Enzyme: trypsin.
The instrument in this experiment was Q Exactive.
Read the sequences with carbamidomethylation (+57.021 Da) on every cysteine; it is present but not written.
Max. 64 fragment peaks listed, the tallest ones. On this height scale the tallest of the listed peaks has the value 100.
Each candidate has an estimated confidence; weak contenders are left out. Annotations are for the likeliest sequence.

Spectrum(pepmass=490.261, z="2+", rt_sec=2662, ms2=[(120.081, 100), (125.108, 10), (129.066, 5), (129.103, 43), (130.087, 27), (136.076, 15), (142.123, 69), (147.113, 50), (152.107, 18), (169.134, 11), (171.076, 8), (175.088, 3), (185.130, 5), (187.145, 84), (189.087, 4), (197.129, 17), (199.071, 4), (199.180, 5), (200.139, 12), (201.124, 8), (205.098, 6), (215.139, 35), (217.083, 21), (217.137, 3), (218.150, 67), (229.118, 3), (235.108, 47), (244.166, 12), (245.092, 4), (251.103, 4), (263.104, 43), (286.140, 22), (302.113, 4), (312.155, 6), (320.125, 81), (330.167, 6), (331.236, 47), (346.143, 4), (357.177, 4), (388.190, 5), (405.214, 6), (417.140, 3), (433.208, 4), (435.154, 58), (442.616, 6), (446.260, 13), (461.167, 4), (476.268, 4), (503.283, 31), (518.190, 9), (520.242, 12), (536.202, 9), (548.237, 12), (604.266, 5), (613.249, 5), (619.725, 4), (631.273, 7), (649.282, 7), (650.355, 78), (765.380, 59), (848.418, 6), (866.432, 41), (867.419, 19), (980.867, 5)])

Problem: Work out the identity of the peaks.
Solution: imm. F = 120.08; y1-18 = 129.10; y1-17 = 130.09; y1 = 147.11; internal LA = 185.13; a2 = 187.15; internal TD-28 = 189.09; b2-18 = 197.13; internal TD-18 = 199.07; y2-18 = 200.14; y2-17 = 201.12; internal FG = 205.10; b2 = 215.14; internal TD = 217.08; y2 = 218.15; internal DL = 229.12; internal DF-28 = 235.11; internal DF = 263.10; internal GDL = 286.14; b3-18 = 312.16; internal DFG = 320.13; b3 = 330.17; y3 = 331.24; internal GDLA = 357.18; internal FGDL = 433.21; internal DFGD = 435.15; y4 = 446.26; y5 = 503.28; b6-18 = 631.27; b6 = 649.28; y6 = 650.36; y7 = 765.38; y8-18 = 848.42; y8 = 866.43

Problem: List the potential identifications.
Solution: ITDFGDLAK
Est. probability: 99%
Not ruled out: none in contention

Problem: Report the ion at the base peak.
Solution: That peak, m/z 120.081, is imm. F: the immonium ion of phenylalanine.

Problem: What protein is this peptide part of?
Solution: Cytoplasmic filament protein A (HMPREF9195_01618, A0AA87TEN0, Treponema medium), residues 436 to 444.

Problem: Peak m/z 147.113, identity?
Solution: The peak at m/z 147.113 is the ion y1, which here means the last residue (K), charge 1+.